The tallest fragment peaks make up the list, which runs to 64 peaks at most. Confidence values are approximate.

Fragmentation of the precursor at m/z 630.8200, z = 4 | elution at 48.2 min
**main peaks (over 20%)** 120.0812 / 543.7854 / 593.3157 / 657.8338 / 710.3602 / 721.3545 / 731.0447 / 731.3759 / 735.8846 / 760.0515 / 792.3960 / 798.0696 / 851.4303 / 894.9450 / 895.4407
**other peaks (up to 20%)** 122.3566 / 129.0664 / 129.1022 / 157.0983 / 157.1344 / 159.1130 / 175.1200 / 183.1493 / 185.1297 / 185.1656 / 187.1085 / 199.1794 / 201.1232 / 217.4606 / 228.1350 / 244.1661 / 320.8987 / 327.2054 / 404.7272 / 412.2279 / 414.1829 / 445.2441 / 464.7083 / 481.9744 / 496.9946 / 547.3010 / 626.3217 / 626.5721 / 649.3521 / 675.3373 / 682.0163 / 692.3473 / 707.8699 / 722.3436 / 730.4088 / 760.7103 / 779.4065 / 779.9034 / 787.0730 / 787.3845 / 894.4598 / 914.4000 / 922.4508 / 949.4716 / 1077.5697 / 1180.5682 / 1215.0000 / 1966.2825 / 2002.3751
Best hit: GANSFRVSGSSGVEVFMVYNRTR (0.99)
Modifications: none; Explained intensity: 62%; Backbone bonds with an ion: 13 of 22; Organism: Homo sapiens; Stretches of unproven order: G1-A2, R6-V7, G9-S10, G12-V13, F16-M17, V18-T22
Marked peaks: {"120.08": "Imm-F", "129.07": "b2", "129.10": "int(GV-28)", "157.10": "int(GV)", "159.11": "int(VS-28)", "175.12": "y1", "187.11": "int(VS)", "404.73": "y6^2", "543.79": "y8^2", "593.32": "y9^2", "626.32": "prec-18^4", "626.57": "prec-18^4 M+1", "657.83": "y10^2", "682.02": "y18^3", "692.35": "y5-17", "731.04": "y19^3", "731.38": "y19^3 M+1", "735.88": "y12^2", "760.05": "y20^3", "779.41": "y13^2", "798.07": "y21^3", "851.43": "y15^2", "894.95": "y16^2", "895.44": "y16^2 M+1", "922.45": "y7-17"}

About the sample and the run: organism=Homo sapiens. The proteins were cleaved with trypsin. The fragmentation method was HCD.